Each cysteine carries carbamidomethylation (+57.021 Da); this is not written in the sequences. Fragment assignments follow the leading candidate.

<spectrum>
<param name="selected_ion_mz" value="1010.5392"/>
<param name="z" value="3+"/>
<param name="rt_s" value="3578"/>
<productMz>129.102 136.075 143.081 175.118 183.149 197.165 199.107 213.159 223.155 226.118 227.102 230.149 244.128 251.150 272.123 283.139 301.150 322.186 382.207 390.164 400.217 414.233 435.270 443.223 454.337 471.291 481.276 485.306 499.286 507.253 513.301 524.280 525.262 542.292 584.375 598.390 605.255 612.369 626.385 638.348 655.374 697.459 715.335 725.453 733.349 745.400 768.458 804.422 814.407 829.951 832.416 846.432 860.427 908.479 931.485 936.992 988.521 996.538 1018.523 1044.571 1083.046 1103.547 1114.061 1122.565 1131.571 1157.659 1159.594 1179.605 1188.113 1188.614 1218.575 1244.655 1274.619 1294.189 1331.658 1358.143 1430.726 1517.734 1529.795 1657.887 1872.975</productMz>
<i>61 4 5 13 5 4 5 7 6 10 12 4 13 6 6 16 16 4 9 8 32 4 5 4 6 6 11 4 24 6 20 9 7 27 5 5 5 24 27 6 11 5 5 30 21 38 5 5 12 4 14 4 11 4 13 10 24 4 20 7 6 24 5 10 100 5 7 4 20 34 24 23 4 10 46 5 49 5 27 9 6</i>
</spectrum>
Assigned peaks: {"175.12": "y1", "322.19": "y2", "435.27": "y3", "745.40": "y5", "860.43": "y6", "988.52": "y7", "1103.55": "y8", "1218.58": "y9", "1331.66": "y10", "1430.73": "y11", "1529.80": "y12", "1657.89": "y13", "908.48": "y15++", "1872.98": "y16", "936.99": "y16++", "1018.52": "y17++", "1083.05": "y18++", "1131.57": "y19++", "1188.11": "y20++", "1244.66": "y21++", "1294.19": "y22++", "143.08": "b1", "443.22": "b4", "542.29": "b5", "655.37": "b6", "768.46": "b7", "1122.57": "y19-H2O++", "1179.61": "y20-NH3++", "524.28": "b5-H2O", "525.26": "b5-NH3", "638.35": "b6-NH3", "199.11": "internal PE-CO", "213.16": "internal VL", "227.10": "internal PE", "230.15": "internal TK", "244.13": "internal DK", "301.15": "internal GDK", "390.16": "internal PEY", "400.22": "internal GDKV", "454.34": "internal KVLL", "605.26": "internal PEYGGT", "136.08": "imm Y", "1188.61": "y20++ isotope"}
Peptide candidates:
* [Carbamyl]-VGDKVLLPEYGGTKVVLDDKDYFLFR | 98%
Molecular formula: C141H217N33O41; Precursor mass error: +1.6 ppm; Matched intensity: 63%; Precursor neutral mass: 3028.596 Da; Order not shown by the fragments: G2-K4, G12-T13, Y22-F23

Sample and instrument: Biological source: Homo sapiens. Recorded for this sample: clinical group: histologically normal; time: fetal; material: testis; extract: basic reversed-phase peptide fractionation; method: basic reversed-phase fractionation, LTQ Orbitrap Elite; fraction: 21. Protein cleavage by trypsin. Acquired with HCD fragmentation.